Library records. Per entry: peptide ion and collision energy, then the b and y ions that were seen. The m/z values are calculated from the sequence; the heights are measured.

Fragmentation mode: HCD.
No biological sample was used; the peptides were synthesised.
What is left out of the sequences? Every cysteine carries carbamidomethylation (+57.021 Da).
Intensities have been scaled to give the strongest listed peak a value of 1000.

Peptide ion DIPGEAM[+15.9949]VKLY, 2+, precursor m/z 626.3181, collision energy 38
	182.081 : 807 y1
	229.118 : 256 b2
	295.165 : 775 y2
	383.193 : 80 b4
	423.260 : 736 y3
	512.263 : 1000 y9²⁺
	522.329 : 246 y4
	669.364 : 151 y5
	740.401 : 191 y6
	869.444 : 94 y7
	926.465 : 482 y8
	1023.518 : 308 y9

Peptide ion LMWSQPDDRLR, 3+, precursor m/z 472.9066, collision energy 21
	175.119 : 3 y1
	222.656 : 2 y3²⁺
	245.132 : 79 b2
	280.169 : 20 y4²⁺
	288.203 : 1 y2
	386.209 : 20 y6²⁺
	431.211 : 8 b3
	444.304 : 5 y3
	450.238 : 12 y7²⁺
	493.754 : 134 y8²⁺
	518.243 : 1 b4
	559.331 : 4 y4
	565.258 : 1 b9²⁺
	586.794 : 1000 y9²⁺
	646.302 : 2 b5
	652.314 : 154 y10²⁺
	771.411 : 1 y6

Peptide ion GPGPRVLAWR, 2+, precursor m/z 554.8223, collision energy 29
	155.081 : 147 b2
	175.119 : 1000 y1
	212.103 : 46 b3
	361.198 : 57 y2
	432.235 : 69 y3
	449.275 : 50 y7²⁺
	467.767 : 66 b9²⁺
	477.785 : 65 y8²⁺
	526.312 : 160 y9²⁺
	545.319 : 199 y4
	644.388 : 187 y5
	677.409 : 60 b7
	748.446 : 622 b8
	934.526 : 615 b9

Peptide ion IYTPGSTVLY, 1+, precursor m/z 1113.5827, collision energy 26
	277.155 : 17 b2
	295.165 : 12 y2
	378.202 : 35 b3
	532.277 : 18 b5
	619.309 : 45 b6
	639.335 : 4 y6
	720.356 : 79 b7
	736.388 : 1000 y7
	819.425 : 305 b8
	837.435 : 250 y8
	932.509 : 173 b9
	1000.499 : 8 y9